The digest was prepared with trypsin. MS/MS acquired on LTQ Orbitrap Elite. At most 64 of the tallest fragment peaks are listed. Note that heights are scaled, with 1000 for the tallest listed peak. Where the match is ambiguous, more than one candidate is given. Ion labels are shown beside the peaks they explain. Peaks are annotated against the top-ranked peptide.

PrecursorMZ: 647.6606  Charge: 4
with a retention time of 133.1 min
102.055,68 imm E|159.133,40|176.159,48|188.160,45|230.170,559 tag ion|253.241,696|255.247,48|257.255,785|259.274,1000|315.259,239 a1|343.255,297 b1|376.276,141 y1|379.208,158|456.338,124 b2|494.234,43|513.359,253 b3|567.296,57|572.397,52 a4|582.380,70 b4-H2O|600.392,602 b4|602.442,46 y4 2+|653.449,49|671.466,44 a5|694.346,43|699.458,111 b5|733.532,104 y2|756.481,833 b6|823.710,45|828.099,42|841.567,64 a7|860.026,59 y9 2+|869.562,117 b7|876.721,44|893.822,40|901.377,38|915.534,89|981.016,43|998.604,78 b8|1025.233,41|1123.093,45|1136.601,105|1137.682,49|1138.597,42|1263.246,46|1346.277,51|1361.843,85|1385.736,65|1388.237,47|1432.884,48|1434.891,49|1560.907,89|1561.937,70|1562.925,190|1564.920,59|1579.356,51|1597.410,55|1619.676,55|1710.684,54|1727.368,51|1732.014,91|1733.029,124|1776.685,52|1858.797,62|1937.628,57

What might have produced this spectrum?
(+229.16)-IIGSVGIEAEADK(+229.16)IK(+229.16)K(+229.16)
Confidence in the match: 99%

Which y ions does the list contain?
y1, y2, y4 and y9.

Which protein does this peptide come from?
Large ribosomal subunit protein P2 (p2, B6ZCB1), residues 26 to 41 (not unique: other genes encoding it, 1).

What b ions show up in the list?
b1, b2, b3, b4, b5, b6, b7 and b8.

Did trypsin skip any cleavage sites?
The missed-cleavage count is 2, with no cut after K13 and K15.